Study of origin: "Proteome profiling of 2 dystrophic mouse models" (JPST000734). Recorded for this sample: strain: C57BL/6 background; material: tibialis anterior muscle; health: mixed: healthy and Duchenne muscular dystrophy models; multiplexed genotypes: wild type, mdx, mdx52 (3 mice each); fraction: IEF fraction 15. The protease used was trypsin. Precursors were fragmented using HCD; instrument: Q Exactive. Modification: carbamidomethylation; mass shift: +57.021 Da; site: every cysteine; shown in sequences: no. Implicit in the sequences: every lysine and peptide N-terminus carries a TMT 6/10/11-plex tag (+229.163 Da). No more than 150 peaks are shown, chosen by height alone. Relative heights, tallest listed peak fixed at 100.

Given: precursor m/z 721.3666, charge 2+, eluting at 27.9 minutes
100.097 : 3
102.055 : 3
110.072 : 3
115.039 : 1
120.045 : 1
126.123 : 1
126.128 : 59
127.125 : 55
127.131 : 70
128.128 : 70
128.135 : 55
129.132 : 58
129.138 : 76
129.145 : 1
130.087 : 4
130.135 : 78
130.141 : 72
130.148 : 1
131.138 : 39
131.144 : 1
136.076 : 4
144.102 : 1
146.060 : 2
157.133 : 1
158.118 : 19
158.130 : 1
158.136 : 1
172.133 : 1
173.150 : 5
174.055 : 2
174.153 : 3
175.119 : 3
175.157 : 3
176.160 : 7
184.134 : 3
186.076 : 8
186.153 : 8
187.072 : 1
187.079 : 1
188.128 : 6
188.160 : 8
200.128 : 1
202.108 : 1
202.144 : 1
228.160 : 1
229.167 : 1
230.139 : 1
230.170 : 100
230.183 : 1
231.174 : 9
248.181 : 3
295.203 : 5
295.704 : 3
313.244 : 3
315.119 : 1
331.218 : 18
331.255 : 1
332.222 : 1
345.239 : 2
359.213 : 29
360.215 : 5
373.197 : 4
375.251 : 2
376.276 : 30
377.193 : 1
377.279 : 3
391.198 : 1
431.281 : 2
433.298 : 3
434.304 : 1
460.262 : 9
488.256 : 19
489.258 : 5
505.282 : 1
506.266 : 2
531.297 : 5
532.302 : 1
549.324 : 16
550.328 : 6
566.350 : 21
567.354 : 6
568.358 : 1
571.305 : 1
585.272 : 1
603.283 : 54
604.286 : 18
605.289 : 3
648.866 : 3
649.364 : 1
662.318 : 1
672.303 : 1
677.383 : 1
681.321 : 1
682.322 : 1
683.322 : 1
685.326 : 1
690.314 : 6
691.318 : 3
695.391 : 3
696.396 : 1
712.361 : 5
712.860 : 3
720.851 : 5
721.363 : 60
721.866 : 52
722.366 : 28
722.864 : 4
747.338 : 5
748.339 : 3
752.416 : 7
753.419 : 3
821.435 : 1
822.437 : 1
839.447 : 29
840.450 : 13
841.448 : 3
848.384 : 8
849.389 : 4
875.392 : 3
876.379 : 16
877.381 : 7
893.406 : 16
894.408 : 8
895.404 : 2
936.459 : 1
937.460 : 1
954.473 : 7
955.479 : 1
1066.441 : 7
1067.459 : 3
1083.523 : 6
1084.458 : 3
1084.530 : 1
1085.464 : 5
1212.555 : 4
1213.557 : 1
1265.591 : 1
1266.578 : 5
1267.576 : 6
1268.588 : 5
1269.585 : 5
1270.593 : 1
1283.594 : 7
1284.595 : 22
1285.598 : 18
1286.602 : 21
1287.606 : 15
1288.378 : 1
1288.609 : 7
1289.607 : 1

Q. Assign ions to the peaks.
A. imm(E) 102.055; reporter ion 126.123; reporter ion 126.128; reporter ion 127.125; reporter ion 127.131; reporter ion 128.128; reporter ion 128.135; reporter ion 129.132; reporter ion 129.138; reporter ion 129.145; reporter ion 130.135; reporter ion 130.141; reporter ion 130.148; reporter ion 131.138; reporter ion 131.144; int(GE) 187.072; intact tag 230.170; intact tag+i 231.174; a1 331.218; a1+i 332.222; b1 359.213; b1+i 360.215; y1 376.276; y1+i 377.279; a2 460.262; b2 488.256; b2+i 489.258; y2-NH3 549.324; y2-NH3+i 550.328; y2 566.350; y2+i 567.354; y2+2i 568.358; b3-H2O 585.272; b3 603.283; b3+i 604.286; b3+2i 605.289; a4 662.318; b4-H2O 672.303; y3-H2O 677.383; b4 690.314; b4+i 691.318; y3 695.391; y3+i 696.396; p-H2O^2 712.361; p-H2O^2+i 712.860; p^2 721.363; p^2+i 721.866; p^2+2i 722.366; p^2+3i 722.864; b5 747.338; b5+i 748.339; y4 752.416; y4+i 753.419; y5-H2O 821.435; y5-H2O+i 822.437; y5 839.447; y5+i 840.450; y5+2i 841.448; a6 848.384; a6+i 849.389; b6 876.379; b6+i 877.381; y6-H2O 936.459; y6-H2O+i 937.460; y6 954.473; y6+i 955.479; y7 1083.523; y7+i 1084.530

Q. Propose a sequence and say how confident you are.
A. EEDSGEW(kyn)K (prob. 90%)

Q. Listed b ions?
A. b1, b2, b3, b4, b5 and b6.